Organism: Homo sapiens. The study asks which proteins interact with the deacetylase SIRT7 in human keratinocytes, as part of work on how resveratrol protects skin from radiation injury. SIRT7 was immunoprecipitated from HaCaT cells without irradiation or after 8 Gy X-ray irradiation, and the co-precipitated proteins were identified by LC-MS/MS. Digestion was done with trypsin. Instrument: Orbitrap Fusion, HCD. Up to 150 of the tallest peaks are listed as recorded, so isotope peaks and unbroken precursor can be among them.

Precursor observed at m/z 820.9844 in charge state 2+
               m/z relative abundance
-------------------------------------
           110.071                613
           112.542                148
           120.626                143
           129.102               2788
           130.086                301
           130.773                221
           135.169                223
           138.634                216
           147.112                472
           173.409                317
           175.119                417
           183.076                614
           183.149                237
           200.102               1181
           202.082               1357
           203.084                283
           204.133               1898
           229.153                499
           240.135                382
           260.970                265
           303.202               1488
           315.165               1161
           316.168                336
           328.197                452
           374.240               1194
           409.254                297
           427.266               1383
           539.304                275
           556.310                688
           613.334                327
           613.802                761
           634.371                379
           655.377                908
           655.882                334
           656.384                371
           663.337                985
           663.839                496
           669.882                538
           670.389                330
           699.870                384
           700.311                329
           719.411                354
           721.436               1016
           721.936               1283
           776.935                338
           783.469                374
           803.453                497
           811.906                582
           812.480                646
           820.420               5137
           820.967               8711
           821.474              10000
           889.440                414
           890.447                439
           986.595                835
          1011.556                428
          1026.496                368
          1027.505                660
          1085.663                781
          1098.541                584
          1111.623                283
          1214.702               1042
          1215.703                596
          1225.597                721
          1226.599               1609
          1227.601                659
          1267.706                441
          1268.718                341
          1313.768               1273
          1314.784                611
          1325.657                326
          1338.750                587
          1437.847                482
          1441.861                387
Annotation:
129.102 → y_1-H2O
204.133 → y_2
303.202 → y_3
427.266 → b_4
721.936 → y_13 2+ iso1
1313.768 → y_12
374.240 → y_4
200.102 → b_2
1214.702 → y_11
721.436 → y_13 2+
655.377 → b_6
986.595 → y_9
1085.663 → y_10
556.310 → b_5
812.480 → parent-NH3 2+
183.076 → b_2-NH3
1215.703 → y_11 iso1
1338.750 → b_12
669.882 → b_12 2+
1437.847 → b_13
147.112 → y_1
328.197 → b_3
1267.706 → b_11
1441.861 → y_13
634.371 → b_11 2+
783.469 → b_7
656.384 → b_6 iso1
719.411 → b_13 2+
1268.718 → b_11 iso1
776.935 → y_14-NH3 2+
670.389 → b_12 2+ iso1
130.086 → y_1-NH3
409.254 → b_4-H2O
Ranking:
- AQKVEVKEELLAVGK 0.99
Chemical formula: C73H129N19O23
Calculated mass: 1639.9509 Da
Precursor mass error: +2.1 ppm
Share of listed intensity explained: 38%
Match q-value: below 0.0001
Taxon: Homo sapiens
Measured neutral mass: 1639.954 Da
Residues the ladder does not order: A1-Q2, E8-L11